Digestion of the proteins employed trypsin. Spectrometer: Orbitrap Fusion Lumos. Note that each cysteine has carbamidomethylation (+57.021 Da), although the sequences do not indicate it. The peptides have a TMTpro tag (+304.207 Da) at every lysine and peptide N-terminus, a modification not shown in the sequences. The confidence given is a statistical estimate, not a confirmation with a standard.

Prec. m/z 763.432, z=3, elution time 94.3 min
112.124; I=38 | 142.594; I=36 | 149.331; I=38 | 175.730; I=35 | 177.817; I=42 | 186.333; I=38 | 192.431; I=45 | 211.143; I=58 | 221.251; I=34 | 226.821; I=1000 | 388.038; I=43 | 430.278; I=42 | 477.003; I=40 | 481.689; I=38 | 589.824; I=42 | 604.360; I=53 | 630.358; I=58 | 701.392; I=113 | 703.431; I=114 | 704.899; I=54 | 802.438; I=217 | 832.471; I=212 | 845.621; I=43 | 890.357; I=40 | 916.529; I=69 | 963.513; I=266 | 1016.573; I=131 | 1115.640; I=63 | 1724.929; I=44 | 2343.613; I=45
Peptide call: LEGVEMPLVTLTAAEALAR
Est. probability: 99%
Other possibilities: none close
Modifications: only the fixed ones
Share of listed intensity explained: 44%
Bonds covered: 10 of 18
Residues the ladder does not order: L1-G3, P7-L8, T10-L11, A14-E15, A16-R19
Matched peaks: 963.513 is b6, 802.438 is y8, 832.471 is b5, 1016.573 is y10, 703.431 is b4, 701.392 is y7, 1115.640 is y11, 630.358 is y6, 211.143 is int. PL, 604.360 is b3, 1724.929 is y17-NH3, 430.278 is y4